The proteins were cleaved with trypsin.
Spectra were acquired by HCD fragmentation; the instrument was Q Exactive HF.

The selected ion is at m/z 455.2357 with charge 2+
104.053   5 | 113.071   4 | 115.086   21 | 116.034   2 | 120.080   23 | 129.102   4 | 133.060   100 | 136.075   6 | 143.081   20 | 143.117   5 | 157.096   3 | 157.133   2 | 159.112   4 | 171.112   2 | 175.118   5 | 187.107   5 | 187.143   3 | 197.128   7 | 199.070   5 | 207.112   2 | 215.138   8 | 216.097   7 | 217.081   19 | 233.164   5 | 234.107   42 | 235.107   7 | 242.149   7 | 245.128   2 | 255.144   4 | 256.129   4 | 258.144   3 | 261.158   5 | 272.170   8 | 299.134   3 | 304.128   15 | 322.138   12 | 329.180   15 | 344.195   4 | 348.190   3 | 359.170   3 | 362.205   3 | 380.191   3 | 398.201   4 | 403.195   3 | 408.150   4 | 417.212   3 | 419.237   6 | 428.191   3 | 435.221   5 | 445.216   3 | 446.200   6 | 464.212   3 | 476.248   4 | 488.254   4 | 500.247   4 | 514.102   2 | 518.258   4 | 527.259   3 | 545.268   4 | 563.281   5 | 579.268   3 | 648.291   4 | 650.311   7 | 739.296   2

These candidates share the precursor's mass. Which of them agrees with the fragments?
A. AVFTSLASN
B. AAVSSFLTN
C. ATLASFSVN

(B)

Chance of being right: 99%
What each peak is:
115.086	a2
116.034	y1-NH3
120.080	immonium F
133.060	y1
143.081	b2
143.117	int. AV-CO
159.112	int. VS-CO
171.112	int. AV
187.107	int. VS
187.143	int. LT-CO
197.128	int. LT-H2O
207.112	int. SF-CO
215.138	int. LT
216.097	y2-H2O
217.081	y2-NH3
233.164	int. FL-CO
234.107	y2
235.107	int. SF
242.149	b3
258.144	int. AVS
261.158	int. FL
304.128	int. SSF-H2O
322.138	int. SSF
329.180	b4
344.195	int. FLT-H2O
348.190	int. SFL
362.205	int. FLT
398.201	b5-H2O
435.221	int. SSFL
476.248	y4-H2O
545.268	b6-H2O
563.281	b6
650.311	y6-H2O